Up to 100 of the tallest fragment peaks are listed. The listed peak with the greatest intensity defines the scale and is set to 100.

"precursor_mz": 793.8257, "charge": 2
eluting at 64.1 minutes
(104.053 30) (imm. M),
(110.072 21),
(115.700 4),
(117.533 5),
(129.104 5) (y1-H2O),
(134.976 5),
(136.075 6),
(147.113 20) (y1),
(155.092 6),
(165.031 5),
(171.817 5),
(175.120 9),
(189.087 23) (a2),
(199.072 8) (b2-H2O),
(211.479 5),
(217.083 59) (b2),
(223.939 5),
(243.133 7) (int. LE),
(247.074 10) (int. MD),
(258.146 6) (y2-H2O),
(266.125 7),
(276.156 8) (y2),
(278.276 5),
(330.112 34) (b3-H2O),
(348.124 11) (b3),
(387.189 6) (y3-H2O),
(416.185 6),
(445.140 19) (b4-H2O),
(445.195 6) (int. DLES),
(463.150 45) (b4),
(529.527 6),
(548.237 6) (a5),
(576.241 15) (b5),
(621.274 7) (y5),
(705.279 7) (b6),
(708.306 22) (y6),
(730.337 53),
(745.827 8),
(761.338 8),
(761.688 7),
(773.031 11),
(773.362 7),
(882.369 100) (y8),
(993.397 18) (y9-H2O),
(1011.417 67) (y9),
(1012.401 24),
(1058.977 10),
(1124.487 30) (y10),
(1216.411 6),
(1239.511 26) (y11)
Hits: {"DTMDLESSSSEEEK": "99%"}
Formula: C61H99N15O32S; Calculated mass: 1585.6301 Da; Error: +4.2 ppm; Cleavages seen: 9 of 13; Precursor neutral mass: 1585.637 Da; Residues whose order the peaks leave open: D1-T2, S10-E12

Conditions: The sample was obtained from Homo sapiens. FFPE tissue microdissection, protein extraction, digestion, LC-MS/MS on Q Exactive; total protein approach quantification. Experimental condition: material: colorectal tissue, microdissected cells (FFPE); clinical group: adenoma. The proteins were cleaved with trypsin. Fragmentation technique: HCD.